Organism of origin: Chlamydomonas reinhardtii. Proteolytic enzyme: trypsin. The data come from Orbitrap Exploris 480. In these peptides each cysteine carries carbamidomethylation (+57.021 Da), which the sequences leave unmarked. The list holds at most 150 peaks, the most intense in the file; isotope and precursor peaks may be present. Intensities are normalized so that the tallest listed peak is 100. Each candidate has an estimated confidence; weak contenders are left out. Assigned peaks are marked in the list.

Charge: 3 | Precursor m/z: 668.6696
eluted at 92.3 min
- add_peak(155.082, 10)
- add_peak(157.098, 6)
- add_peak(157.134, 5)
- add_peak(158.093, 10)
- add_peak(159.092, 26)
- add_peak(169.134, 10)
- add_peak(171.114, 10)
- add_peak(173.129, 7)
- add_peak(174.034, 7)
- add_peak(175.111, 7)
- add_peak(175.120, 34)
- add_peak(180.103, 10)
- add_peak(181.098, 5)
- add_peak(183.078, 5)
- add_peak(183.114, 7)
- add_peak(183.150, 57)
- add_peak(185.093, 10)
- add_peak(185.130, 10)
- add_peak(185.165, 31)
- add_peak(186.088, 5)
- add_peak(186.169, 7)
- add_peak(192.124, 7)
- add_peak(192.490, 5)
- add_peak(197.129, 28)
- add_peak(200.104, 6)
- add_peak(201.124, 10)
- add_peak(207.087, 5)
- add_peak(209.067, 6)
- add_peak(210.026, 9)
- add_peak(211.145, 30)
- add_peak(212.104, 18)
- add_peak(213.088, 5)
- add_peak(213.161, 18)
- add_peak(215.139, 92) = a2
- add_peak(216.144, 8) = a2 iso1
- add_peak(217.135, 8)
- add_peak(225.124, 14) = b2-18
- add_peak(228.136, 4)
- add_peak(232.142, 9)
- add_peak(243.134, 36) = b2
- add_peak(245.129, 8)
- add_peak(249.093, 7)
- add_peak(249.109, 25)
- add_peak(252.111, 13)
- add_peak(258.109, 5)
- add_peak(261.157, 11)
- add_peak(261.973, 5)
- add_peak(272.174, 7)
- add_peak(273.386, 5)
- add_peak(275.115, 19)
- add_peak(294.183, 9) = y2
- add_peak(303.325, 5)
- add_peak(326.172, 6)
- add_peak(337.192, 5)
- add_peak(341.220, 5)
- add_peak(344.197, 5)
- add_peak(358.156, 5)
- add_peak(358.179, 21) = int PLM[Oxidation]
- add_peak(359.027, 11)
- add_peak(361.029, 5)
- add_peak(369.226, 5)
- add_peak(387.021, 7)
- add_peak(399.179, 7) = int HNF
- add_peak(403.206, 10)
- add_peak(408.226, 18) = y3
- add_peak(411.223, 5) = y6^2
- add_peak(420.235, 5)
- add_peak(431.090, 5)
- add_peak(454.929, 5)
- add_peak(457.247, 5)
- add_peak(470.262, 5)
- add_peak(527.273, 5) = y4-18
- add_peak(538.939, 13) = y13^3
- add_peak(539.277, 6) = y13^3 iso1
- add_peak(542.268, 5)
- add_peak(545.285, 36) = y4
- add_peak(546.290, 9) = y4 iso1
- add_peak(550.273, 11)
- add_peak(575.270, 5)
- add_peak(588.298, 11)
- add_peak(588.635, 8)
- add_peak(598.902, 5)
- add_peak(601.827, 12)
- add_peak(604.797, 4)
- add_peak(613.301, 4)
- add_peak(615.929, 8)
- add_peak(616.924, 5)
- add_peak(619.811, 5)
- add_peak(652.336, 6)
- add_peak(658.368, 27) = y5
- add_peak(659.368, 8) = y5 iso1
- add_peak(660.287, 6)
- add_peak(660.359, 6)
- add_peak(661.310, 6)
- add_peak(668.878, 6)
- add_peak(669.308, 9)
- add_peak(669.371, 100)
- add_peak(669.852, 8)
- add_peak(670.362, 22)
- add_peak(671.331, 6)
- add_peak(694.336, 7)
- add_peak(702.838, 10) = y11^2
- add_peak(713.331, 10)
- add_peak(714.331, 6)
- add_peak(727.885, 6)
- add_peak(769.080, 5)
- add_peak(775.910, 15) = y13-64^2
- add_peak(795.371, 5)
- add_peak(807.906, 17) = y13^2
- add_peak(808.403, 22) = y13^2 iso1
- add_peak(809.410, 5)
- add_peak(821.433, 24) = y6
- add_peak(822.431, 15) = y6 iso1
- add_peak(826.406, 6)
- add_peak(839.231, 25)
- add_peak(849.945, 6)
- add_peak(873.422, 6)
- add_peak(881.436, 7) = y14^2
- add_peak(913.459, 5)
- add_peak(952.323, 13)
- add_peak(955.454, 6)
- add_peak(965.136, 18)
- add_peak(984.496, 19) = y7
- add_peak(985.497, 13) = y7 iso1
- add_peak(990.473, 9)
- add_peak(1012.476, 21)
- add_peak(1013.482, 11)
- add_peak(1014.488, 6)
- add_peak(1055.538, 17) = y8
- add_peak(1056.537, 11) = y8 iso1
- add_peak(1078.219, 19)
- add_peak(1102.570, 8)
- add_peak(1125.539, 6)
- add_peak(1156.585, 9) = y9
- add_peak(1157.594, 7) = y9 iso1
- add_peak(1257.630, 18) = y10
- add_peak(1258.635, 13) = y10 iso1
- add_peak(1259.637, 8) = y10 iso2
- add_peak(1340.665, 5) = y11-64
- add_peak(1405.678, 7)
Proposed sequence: ELFPLM[Oxidation]TTAYYIHNFK (0.99)
Monoisotopic mass: 2002.9863 Da
Error: +0.3 ppm
Explained intensity: 33%
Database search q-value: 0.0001
Protein match: DUF1995 domain-containing protein (CHLRE_04g212500v5, A0A2K3DTZ8)
Protein's organism: Chlamydomonas reinhardtii